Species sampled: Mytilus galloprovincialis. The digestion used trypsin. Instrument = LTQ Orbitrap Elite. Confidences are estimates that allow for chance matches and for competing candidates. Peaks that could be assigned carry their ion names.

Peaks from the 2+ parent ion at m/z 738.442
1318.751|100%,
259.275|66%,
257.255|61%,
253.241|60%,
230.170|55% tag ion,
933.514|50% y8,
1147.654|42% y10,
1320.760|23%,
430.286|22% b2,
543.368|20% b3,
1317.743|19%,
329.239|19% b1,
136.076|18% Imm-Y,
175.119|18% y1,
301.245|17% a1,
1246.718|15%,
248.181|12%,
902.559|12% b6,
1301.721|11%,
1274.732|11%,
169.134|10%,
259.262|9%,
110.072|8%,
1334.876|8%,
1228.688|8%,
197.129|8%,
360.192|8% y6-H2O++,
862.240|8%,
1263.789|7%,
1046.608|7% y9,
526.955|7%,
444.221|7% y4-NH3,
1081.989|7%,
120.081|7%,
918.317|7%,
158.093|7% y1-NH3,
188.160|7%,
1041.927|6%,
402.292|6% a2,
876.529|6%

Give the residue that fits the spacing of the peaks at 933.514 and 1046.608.
Gap: 113.094 | Match: leucine or isoleucine (L/I) | Residue mass: 113.084

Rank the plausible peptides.
#1 [TMT6plex]-VTLPVYLNATR, 99%

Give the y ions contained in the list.
y1, y8, y9 and y10.

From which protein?
Dynein heavy chain 1, cytosolic (MGAL_10B028898, A0A8B6BRE7), residues 2710 to 2720.

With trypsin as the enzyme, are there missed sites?
No missed cleavages.